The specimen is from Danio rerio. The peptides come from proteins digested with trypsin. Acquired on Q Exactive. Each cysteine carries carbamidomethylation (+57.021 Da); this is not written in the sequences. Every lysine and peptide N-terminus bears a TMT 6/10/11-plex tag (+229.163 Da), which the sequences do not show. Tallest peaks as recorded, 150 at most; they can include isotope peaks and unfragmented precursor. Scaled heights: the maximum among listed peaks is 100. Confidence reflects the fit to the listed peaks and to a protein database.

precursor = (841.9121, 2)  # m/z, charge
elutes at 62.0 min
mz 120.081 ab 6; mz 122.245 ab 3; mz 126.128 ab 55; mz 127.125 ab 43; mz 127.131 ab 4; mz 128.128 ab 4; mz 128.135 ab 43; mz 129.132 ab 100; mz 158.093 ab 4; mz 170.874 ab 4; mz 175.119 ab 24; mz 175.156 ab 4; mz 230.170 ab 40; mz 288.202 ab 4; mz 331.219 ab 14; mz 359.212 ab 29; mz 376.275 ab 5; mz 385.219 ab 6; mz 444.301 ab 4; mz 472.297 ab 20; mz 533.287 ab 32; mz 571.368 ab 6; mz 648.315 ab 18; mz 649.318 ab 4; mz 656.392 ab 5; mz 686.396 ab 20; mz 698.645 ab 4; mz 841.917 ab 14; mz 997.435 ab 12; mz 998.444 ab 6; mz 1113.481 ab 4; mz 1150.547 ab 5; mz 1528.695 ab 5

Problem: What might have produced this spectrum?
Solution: EIVDSFDDMNLR
How sure: high

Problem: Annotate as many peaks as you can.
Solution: 120.08 is imm F, 126.13 is tag reporter, 127.13 is tag reporter, 127.13 is tag reporter, 128.13 is tag reporter, 128.14 is tag reporter, 129.13 is tag reporter, 158.09 is y1-NH3, 175.12 is y1, 230.17 is tag ion, 288.20 is y2, 331.22 is a1, 359.21 is b1, 385.22 is y3-NH3, 444.30 is a2, 472.30 is b2, 533.29 is y4, 571.37 is b3, 648.32 is y5, 649.32 is y5 13C, 686.40 is b4, 841.92 is precursor 2+, 997.44 is y8, 998.44 is y8 13C, 1150.55 is b8

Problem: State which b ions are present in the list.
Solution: b1, b2, b3, b4 and b8.

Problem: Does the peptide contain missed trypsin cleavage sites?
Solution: Missed sites: 0.

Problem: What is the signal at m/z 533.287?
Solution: That peak, m/z 533.287, is y4: the last 4 residues (MNLR), charge 1+.

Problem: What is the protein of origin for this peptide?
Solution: RNA helicase (eif4a1b, Q7ZU67), residues 29 to 40; number of other genes with the same peptide: 1.